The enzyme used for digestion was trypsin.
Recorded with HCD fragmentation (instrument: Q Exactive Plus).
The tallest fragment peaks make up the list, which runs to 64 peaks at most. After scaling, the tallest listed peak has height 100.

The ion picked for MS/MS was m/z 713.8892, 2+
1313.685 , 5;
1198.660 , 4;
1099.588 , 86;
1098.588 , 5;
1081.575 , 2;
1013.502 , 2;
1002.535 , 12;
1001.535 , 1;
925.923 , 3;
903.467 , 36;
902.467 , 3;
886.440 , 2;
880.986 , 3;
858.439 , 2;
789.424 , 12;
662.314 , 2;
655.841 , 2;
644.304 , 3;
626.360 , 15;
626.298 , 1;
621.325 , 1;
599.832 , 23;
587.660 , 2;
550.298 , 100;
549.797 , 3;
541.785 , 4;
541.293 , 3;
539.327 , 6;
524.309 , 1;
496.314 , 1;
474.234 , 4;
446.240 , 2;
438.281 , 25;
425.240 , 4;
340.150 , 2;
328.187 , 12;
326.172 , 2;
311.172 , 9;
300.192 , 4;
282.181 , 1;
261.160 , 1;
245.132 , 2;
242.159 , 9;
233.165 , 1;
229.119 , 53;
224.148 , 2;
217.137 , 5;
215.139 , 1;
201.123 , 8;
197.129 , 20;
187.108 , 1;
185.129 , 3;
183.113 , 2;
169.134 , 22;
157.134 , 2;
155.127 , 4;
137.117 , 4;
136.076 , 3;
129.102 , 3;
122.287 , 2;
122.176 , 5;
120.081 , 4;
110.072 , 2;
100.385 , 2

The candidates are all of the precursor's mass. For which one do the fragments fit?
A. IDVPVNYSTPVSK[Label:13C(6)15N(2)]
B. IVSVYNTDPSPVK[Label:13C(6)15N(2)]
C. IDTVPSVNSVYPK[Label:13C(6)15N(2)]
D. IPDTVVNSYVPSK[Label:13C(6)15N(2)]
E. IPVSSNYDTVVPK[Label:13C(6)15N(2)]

The answer is A. Ion matches (b and y): 17 for A, 4 for B, 5 for C, 5 for D and 2 for E.

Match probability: 99%
Peak identities:
mz,ion
550.298,y10^2+
1099.588,y10
229.119,b2
903.467,y8
438.281,y4
599.832,y11^2+
169.134,int VP-CO
197.129,int VP
626.360,y6
328.187,b3
1002.535,y9
789.424,y7
311.172,int PVN
242.159,y2
201.123,a2
539.327,y5
1313.685,y12
300.192,a3
474.234,int PVNY
425.240,b4
1198.660,y11
137.117,y1-H2O
155.127,y1
541.785,y10-NH3^2+
541.293,y10-H2O^2+
136.076,imm Y
662.314,int PVNYST
1081.575,y10-H2O
886.440,y8-NH3
224.148,y2-H2O
496.314,a5
621.325,b6-NH3
187.108,int VS
524.309,b5